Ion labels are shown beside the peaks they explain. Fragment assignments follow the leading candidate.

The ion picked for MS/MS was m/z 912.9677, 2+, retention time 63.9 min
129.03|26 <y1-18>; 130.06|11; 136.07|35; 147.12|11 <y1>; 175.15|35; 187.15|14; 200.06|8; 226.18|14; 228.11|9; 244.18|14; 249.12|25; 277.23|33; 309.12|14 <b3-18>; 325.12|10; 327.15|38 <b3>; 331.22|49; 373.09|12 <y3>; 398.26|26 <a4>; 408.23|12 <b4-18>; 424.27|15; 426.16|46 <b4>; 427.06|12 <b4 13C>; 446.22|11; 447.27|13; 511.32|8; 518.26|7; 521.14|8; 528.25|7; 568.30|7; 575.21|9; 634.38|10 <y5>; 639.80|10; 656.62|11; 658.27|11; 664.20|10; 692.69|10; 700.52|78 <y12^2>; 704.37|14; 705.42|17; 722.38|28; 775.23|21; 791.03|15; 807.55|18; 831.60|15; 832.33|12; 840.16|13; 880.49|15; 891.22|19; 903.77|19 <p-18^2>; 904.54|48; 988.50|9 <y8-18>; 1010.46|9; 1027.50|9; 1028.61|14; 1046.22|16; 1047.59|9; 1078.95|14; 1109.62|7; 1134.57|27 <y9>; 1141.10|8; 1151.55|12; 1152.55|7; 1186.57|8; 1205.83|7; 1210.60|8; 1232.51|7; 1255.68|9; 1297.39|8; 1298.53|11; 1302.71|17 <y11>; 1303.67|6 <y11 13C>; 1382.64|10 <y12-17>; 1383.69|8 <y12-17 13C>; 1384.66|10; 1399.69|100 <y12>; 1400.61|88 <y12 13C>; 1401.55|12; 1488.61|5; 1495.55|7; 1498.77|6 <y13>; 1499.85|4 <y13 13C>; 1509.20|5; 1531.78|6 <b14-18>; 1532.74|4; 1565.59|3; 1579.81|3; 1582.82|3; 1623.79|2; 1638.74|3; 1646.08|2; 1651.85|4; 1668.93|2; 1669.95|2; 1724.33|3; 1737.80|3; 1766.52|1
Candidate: TPQVPPAQQMLNFPEK (confidence 0.95)
Monoisotopic mass: 1823.9240 Da | Mass error: -1.7 ppm | Share of listed intensity explained: 40% | Backbone bonds with an ion: 7 of 15 | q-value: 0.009 | Neutral mass: 1823.921 Da

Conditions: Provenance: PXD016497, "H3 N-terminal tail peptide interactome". Species of origin: Xenopus laevis. The sample: material: egg extract; extract: biotinylated H3.3 N-terminal tail peptide pull-down, streptavidin beads. Digest: trypsin. MS/MS on Orbitrap Fusion, fragmentation by HCD. Fragment masses are of low resolution, good to about 0.5 m/z.